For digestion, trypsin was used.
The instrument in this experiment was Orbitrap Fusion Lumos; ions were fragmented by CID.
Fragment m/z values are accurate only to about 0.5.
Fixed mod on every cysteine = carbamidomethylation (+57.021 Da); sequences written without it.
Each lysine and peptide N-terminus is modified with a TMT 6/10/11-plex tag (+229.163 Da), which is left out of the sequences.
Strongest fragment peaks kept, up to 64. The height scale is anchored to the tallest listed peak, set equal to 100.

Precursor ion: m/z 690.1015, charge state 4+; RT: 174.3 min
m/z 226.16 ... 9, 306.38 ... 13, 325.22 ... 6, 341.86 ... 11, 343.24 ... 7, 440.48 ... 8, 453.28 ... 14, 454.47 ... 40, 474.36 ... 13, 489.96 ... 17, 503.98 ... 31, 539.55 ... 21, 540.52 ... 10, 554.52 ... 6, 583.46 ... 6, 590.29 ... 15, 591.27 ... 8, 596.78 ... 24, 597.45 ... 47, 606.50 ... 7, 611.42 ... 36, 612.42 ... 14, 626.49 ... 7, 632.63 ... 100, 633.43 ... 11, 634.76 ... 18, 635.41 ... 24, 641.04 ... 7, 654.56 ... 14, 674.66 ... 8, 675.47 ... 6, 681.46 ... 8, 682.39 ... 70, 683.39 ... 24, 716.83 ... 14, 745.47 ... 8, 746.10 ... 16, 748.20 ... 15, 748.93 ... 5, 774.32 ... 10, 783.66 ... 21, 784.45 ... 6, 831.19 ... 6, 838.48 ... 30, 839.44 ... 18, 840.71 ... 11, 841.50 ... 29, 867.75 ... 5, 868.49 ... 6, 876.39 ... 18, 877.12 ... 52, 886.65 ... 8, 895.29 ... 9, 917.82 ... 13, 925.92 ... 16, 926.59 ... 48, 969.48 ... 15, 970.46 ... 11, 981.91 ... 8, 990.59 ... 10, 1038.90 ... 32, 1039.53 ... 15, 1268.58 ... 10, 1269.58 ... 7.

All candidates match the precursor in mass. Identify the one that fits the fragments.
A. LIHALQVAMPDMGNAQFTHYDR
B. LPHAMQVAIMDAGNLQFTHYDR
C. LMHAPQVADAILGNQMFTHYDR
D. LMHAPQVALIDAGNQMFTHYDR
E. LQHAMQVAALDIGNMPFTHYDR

Candidate C. A count of matched b and y ions gives 8 for A, 15 for B, 29 for C, 26 for D and 7 for E.

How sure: high
Annotation: y3 (453.28); y4 (590.29); y6 (838.48); y7 (969.48); y9²⁺ (606.50); y10 (1268.58); y12²⁺ (748.20); y13²⁺ (783.66); y15²⁺ (876.39); y16²⁺ (925.92); y18²⁺ (1038.90); b1 (343.24); b2 (474.36); b3 (611.42); b3²⁺ (306.38); b4 (682.39); b4²⁺ (341.86); b6²⁺ (454.47); b7²⁺ (503.98); b8²⁺ (539.55); b9²⁺ (596.78); b10²⁺ (632.63); b12²⁺ (745.47); b14²⁺ (831.19); b15²⁺ (895.29); a3 (583.46); b13²⁺ or y13-H2O²⁺ (774.32); b3 M+1 (612.42); b4 M+1 (683.39); y6 M+1 (839.44); y7 M+1 (970.46); y10 M+1 (1269.58)